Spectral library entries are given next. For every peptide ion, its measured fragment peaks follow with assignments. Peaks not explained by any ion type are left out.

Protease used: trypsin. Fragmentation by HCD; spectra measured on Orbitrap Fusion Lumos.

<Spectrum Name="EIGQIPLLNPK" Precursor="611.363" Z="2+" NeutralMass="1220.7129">
<mz>86.097 101.071 102.055 129.103 130.087 147.113 215.140 225.124 243.135 244.166 299.173 358.210 410.205 428.215 438.273 681.431 794.515 979.594</mz>
<intensity>973 121 145 590 152 249 999 194 209 164 230 100 249 123 119 925 180 214</intensity>
<label>"imm(L/I)" "imm(Q)" "a1" "y1-H2O" "y1-NH3" "y1" "a2" "b2-H2O" "b2" "y2" "int(IGQ)" "y3" "b4-H2O" "b4" "int(PLLN)" "y6" "y7" "y9"</label>
</Spectrum>
Assignment confidence: confident

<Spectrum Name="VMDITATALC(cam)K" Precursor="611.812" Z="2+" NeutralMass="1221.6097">
<mz>86.097 104.053 129.103 130.087 147.113 157.134 185.129 201.124 203.122 215.140 229.119 231.117 247.076 274.141 307.145 346.145 420.229 491.267 592.315 663.353 764.400 877.484 992.511 1123.550</mz>
<intensity>335 74 258 88 192 90 52 379 999 96 49 245 118 169 234 695 127 122 196 292 733 170 667 93</intensity>
<label>"imm(L/I)" "imm(M)" "y1-H2O" "y1-NH3" "y1" "int(AL-CO)" "int(AL)" "int(DI-CO)" "a2" "int(IT)" "int(DI)" "b2" "int(MD)" "int(TAT)" "y2" "b3" "y3" "y4" "y5" "y6" "y7" "y8" "y9" "y10"</label>
</Spectrum>
Assignment confidence: probable
Lower-ranked matches: VMDLTATALC(cam)K (unlikely)